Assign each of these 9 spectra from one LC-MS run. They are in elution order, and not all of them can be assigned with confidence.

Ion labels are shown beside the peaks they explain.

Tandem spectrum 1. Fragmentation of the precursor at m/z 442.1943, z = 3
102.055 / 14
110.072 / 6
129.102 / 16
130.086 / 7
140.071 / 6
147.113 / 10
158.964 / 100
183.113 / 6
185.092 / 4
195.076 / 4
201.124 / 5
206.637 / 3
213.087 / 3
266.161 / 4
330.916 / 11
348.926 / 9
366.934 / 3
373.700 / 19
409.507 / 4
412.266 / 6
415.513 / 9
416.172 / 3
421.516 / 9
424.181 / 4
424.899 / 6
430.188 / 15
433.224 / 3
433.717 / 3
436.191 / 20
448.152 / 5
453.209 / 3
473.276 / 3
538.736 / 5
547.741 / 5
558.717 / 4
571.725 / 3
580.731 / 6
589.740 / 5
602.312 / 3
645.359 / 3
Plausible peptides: not identified

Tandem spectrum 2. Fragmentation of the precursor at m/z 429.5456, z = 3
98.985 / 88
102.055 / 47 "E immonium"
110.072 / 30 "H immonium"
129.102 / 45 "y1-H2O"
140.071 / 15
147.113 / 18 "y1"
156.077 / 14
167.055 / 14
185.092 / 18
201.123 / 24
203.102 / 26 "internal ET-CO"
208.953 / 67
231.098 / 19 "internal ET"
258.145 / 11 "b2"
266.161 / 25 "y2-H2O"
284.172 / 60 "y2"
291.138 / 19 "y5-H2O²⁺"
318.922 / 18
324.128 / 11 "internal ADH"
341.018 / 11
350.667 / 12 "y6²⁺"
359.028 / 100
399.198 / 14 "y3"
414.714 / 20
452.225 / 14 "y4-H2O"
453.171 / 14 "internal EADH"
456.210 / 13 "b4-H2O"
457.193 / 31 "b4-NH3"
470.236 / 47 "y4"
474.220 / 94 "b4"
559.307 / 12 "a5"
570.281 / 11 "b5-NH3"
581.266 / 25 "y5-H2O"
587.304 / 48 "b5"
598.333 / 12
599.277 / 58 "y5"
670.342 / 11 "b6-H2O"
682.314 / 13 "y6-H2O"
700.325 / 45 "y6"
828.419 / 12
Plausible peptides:
1) KETDITEADHK - very high
Mass error: -0.0 ppm
Explained intensity: 65%

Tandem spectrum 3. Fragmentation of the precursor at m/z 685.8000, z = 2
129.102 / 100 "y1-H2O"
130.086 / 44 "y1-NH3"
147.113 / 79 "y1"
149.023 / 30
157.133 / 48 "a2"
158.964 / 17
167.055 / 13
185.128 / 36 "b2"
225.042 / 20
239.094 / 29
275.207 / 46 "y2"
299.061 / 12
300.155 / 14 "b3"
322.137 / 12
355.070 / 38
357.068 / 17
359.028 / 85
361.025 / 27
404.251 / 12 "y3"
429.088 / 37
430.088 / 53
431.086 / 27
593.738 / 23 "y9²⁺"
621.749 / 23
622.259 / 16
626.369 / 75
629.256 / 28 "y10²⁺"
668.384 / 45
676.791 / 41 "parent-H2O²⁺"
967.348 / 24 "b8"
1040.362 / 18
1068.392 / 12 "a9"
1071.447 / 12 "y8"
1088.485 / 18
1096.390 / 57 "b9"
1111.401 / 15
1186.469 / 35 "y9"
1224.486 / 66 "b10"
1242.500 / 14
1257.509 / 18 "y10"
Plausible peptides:
1) LADEEEEEEKK with a sodium ion in place of a proton (+21.982 Da) (unlocalised) - high

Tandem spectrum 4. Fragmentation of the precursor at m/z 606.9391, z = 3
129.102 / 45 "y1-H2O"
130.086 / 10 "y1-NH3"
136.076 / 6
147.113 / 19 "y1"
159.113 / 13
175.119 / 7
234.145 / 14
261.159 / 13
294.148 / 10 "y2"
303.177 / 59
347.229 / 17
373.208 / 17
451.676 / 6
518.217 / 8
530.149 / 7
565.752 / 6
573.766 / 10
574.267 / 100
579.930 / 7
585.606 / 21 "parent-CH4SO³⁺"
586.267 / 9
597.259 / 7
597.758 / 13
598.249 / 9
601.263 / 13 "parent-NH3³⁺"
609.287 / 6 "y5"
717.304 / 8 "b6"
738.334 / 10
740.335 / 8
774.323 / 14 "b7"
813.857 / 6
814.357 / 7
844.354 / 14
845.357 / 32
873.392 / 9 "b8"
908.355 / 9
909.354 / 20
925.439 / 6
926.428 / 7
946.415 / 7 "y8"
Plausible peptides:
1) KEQTDDGVSVEDTVM[Oxidation]K and a sodium ion in place of a proton (+21.982 Da), position not fixed by the fragments - low

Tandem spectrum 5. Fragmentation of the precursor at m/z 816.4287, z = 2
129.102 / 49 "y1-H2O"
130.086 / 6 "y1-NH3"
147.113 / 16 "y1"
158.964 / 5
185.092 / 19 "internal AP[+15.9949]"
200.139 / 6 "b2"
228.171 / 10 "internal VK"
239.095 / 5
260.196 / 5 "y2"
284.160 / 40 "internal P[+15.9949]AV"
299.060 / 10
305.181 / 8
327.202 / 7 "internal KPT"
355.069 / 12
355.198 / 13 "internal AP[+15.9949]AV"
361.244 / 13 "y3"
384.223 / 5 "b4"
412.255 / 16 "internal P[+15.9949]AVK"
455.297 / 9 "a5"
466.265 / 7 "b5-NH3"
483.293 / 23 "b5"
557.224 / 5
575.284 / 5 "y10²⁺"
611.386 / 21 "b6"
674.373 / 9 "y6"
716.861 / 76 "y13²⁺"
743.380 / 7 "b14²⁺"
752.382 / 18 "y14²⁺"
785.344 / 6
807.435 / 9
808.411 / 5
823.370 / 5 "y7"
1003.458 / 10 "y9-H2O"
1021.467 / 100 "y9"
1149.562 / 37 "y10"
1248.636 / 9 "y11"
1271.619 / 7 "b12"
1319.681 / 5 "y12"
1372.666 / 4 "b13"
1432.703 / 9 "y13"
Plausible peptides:
1) KAP[+15.9949]AVKPTC[+45.9877]PTDTLK - low

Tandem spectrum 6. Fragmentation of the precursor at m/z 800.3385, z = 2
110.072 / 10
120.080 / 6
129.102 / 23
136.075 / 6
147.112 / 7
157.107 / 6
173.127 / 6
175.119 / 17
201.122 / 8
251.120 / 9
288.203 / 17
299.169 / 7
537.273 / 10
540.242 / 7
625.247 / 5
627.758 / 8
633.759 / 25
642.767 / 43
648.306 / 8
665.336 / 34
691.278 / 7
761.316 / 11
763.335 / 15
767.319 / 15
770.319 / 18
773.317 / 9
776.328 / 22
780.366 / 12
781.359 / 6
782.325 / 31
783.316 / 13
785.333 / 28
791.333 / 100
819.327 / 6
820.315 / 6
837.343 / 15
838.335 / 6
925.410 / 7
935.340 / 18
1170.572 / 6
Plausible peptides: no confident match

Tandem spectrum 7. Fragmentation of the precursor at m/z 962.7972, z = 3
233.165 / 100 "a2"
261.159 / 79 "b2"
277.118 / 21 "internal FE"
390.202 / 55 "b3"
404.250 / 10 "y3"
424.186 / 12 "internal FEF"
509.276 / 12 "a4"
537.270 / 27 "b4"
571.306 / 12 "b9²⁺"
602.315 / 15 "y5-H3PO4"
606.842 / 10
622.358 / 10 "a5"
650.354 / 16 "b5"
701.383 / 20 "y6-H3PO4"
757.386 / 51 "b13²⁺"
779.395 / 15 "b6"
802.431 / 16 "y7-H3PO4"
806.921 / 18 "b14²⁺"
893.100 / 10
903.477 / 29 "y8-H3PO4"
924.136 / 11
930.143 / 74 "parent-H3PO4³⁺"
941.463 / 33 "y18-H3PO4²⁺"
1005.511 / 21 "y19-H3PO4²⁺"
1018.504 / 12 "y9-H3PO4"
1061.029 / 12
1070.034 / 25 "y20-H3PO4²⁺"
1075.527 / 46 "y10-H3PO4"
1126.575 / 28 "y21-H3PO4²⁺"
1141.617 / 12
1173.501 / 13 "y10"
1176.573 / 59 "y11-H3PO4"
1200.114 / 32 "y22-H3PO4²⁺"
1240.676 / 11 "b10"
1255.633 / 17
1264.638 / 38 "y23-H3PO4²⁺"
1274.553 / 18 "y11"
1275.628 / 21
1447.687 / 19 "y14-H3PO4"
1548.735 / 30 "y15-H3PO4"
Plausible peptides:
1) LFEFLEKPHVTGDVTGDTTVS[Phospho]EKEK - high
Mass error: -1.3 ppm
Explained intensity: 91%

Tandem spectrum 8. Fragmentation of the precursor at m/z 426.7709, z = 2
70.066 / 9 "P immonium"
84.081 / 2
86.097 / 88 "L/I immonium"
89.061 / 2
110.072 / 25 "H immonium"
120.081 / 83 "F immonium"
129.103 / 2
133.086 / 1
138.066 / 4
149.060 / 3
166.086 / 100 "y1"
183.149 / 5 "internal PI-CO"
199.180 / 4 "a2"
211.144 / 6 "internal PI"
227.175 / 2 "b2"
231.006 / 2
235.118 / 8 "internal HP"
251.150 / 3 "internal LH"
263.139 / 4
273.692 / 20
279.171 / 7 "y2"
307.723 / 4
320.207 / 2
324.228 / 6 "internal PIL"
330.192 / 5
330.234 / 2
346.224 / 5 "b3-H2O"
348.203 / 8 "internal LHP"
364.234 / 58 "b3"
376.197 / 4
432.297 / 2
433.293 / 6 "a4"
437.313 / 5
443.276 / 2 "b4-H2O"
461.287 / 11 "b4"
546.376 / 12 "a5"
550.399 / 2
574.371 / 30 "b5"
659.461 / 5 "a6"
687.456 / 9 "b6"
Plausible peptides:
1) LLHPILF - high
Mass error: +0.4 ppm
Explained intensity: 88%

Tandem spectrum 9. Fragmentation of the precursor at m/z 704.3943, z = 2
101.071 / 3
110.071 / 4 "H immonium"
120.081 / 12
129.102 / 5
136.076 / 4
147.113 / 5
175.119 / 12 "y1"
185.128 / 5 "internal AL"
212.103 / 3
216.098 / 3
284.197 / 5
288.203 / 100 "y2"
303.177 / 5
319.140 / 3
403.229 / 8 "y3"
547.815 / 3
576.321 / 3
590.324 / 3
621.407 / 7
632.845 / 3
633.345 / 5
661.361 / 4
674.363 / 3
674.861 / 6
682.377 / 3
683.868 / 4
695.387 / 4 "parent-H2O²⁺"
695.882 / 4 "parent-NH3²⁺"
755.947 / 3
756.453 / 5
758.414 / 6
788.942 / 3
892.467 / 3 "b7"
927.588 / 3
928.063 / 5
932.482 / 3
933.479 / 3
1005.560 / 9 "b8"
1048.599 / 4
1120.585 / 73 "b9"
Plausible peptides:
1) REELRHALDIR - very low

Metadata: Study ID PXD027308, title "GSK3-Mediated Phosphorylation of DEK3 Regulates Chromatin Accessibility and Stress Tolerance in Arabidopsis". Biological source: Arabidopsis thaliana. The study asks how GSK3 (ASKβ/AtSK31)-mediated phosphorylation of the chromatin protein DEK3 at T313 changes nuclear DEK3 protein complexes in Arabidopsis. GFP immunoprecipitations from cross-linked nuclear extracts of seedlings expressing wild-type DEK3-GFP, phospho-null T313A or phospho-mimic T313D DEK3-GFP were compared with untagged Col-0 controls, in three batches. 10-day-old seedlings formaldehyde cross-linked; nuclei isolated, chromatin sonicated; anti-GFP immunoprecipitation; glycine elution, trypsin digestion; nanoLC (UltiMate 3000, 2 h gradient) on Q Exactive. The sample: material: seedling nuclei; time: 10 days old; genotype: DEK3 T313D-GFP (phospho-mimic); treatment: GFP immunoprecipitation; extract: anti-GFP pull-down of cross-linked nuclear extract. The digest was prepared with trypsin. The spectra come from Q Exactive, and fragmentation was by HCD.